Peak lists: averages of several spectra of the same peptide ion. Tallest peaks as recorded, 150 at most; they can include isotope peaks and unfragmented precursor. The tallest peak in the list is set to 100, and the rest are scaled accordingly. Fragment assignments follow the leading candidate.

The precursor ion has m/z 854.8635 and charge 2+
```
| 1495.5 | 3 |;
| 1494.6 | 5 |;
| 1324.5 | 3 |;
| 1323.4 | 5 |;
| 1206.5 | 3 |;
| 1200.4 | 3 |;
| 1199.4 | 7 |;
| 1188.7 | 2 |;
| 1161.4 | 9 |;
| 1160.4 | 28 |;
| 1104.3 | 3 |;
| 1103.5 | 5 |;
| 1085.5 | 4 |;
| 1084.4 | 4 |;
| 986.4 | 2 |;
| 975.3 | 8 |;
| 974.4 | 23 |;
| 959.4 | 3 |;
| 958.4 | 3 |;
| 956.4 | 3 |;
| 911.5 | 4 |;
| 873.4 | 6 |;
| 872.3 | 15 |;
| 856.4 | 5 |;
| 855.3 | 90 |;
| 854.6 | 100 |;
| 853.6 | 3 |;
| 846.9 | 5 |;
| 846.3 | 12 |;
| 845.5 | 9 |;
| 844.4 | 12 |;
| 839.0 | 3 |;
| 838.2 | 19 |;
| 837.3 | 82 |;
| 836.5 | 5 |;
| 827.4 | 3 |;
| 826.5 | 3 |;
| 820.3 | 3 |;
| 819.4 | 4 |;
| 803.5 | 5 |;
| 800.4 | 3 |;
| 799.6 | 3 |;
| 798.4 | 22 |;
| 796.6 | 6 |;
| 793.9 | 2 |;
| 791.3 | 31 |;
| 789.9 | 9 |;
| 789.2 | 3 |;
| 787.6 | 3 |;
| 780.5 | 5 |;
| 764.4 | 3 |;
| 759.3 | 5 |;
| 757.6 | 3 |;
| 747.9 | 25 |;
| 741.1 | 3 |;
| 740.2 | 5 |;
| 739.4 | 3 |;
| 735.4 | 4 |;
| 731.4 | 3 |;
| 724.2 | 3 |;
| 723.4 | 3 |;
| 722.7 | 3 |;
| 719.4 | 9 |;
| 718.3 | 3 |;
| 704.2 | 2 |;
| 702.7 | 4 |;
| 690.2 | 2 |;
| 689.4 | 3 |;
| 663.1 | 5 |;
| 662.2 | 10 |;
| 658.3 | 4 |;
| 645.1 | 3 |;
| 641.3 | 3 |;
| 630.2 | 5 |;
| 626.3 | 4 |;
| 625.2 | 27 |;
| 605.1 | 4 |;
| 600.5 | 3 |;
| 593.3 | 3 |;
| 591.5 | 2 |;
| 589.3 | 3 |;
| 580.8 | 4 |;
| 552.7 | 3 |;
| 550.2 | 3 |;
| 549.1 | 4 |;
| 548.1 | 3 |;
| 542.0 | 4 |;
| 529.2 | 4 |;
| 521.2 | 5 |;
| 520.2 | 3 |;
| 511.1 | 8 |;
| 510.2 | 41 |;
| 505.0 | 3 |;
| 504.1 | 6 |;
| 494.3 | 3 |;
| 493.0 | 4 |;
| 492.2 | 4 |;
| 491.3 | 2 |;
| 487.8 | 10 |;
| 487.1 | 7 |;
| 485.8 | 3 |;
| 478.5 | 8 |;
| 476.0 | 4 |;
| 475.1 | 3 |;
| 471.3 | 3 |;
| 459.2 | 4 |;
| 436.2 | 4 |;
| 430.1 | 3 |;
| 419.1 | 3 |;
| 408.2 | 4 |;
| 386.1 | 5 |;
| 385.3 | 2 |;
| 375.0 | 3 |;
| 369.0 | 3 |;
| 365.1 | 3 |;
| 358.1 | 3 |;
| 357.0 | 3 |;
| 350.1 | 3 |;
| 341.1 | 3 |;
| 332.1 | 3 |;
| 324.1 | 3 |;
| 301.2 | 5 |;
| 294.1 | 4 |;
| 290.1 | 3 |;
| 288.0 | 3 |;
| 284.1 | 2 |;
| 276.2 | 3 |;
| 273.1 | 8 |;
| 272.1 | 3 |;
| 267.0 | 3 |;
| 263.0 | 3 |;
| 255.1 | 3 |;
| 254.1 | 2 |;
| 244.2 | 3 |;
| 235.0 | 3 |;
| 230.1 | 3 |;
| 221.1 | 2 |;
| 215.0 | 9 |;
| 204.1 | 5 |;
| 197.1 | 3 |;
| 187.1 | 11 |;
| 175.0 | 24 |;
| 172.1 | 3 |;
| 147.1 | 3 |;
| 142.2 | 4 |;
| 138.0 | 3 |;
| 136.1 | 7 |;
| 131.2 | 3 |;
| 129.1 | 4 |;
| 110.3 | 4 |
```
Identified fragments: y1 = 175.0, y2 = 290.1, y4 = 510.2, y5 = 625.2, y6 = 740.2, y7 = 837.3, y8 = 974.4, y8++ = 487.8, y10 = 1160.4, y11 = 1323.4, y11++ = 662.2, y12++ = 719.4, y13 = 1494.6, y13++ = 747.9, y14++ = 798.4, b2 = 215.0, b4 = 386.1, b5 = 549.1, b8 = 872.3, b10 = 1084.4, b11 = 1199.4, y2-NH3 = 273.1, y4-H2O = 492.2, y7-H2O = 819.4, y8-H2O = 956.4, b2-H2O = 197.1, b3-H2O = 254.1, b6-NH3 = 589.3, b7-NH3 = 718.3, a2 = 187.1, a3 = 244.2, a5 = 521.2, a8 = 844.4, immonium Y = 136.1, y4 13C = 511.1, y5 13C = 626.3, y6 13C = 741.1, y7 13C = 838.2, b8 13C = 873.4, y8 13C = 975.3, y10 13C = 1161.4, b11 13C = 1200.4, y11 13C = 1324.5, y13 13C = 1495.5
Possible peptides:
#1 ITGNYGEHPDDGYDR (confidence 99%)
Chemical formula: C72H101N21O28 | Calculated mass: 1707.7125 Da | Bond coverage: 12 of 14

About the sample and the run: Origin (species): Zea mays. MS/MS fragmentation: HCD. Low-resolution MS/MS; allow 0.5 m/z on fragment masses.